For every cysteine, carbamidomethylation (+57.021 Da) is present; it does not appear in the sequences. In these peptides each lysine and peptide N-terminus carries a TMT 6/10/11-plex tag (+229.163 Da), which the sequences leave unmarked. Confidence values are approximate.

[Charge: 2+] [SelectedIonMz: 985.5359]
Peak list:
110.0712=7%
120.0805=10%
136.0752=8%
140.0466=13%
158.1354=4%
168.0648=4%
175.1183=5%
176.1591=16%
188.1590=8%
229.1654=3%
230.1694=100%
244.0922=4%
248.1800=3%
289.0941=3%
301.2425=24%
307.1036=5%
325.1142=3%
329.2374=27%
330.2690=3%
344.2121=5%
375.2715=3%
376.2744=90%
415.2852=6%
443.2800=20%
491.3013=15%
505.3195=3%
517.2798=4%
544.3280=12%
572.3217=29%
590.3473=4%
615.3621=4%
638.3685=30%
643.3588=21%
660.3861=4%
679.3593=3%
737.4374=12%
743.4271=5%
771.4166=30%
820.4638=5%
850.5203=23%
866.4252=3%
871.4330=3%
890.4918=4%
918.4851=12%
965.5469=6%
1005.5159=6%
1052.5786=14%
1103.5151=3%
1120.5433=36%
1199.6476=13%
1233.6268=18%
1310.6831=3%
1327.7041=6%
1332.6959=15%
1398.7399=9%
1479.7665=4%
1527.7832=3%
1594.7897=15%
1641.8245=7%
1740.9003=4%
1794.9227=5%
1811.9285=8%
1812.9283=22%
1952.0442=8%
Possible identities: {"VNEAQFSDLVFDK": "near certain, 99%"}
Modified residues: only the fixed ones
Elemental formula: C84[13C]8H142N18[15N]2O27
Mass error: +0.5 ppm
Explained intensity: 79%
Backbone bonds with an ion: 12 of 12
Source protein: Tudor domain-containing protein (NEMVEDRAFT_v1g245679, A7SJJ0)
Location: 994-1006
Organism: Nematostella vectensis
Neutral mass: 1969.057 Da
Peak assignments: 230.17 intact tag, 376.27 y1, 1120.54 b8, 771.42 b5, 638.37 y3, 572.32 b3, 329.24 b1, 301.24 a1, 850.52 y5, 643.36 b4, 443.28 b2, 1233.63 b9, 1594.79 b12, 1332.70 b10, 491.30 y2, 1052.58 y7, 1199.65 y8, 544.33 a3, 737.44 y4, 918.49 b6, 120.08 imm F, 1398.74 y10, 1641.82 y12, 1327.70 y9, 965.55 y6, 1005.52 b7, 415.29 a2, 743.43 a5, 890.49 a6, 615.36 a4, 1479.77 b11, 244.09 internal-NE, 1310.68 y9-NH3, 1103.52 b8-NH3, 1527.78 y11

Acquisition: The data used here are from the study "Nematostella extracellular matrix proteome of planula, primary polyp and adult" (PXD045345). The sample was obtained from Nematostella vectensis. Sample conditions: material: decellularized mesoglea (extracellular matrix). The peptides come from proteins digested with trypsin. Run on Q Exactive.